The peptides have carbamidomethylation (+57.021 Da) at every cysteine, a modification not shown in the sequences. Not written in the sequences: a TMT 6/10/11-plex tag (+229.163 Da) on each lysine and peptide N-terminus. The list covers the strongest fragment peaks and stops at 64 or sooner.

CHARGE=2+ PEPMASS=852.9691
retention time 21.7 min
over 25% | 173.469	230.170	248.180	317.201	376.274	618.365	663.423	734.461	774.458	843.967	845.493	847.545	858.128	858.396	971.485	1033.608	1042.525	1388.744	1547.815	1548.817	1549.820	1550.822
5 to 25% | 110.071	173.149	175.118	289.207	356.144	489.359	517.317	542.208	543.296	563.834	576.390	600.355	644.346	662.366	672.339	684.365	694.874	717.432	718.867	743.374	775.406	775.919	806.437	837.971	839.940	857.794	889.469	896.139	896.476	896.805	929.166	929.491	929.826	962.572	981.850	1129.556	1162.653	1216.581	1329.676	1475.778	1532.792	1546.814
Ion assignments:
m/z 376.274: y1
m/z 489.359: y2
m/z 576.390: y3
m/z 663.423: y4
m/z 734.461: y5
m/z 847.545: y6
m/z 962.572: y7
m/z 1033.608: y8
m/z 1162.653: y9
m/z 1388.744: y11
m/z 694.874: y11²⁺
m/z 317.201: b1
m/z 543.296: b3
m/z 672.339: b4
m/z 743.374: b5
m/z 858.396: b6
m/z 971.485: b7
m/z 1042.525: b8
m/z 1129.556: b9
m/z 1216.581: b10
m/z 1329.676: b11
m/z 717.432: y5-NH3
m/z 289.207: a1
m/z 644.346: a4
m/z 843.967: prec-H2O²⁺
m/z 356.144: int. PEE
m/z 542.208: int. PEEAD
m/z 230.170: cleaved tag
Proposed peptides:
- SPEEADLASSLK (confidence 0.99)
Error: -6.5 ppm | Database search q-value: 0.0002 | From protein: Putative carbohydrate binding protein (CTHT_0054770, G0SBU0) | Taxon: Chaetomium thermophilum | Neutral mass: 1703.924 Da

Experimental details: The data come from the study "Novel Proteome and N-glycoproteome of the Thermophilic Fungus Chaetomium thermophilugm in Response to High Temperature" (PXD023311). The sample analysed here came from Thermochaetoides thermophila. Conditions of this sample: strain: CGMCC 3.17990; material: mycelium; medium: CCM medium; time: 3 days growth; temperature: 30, 50 and 55 °C mixed in one TMT set; fraction: 9. Proteins were digested with trypsin. Instrument: Q Exactive Plus; fragmentation: HCD.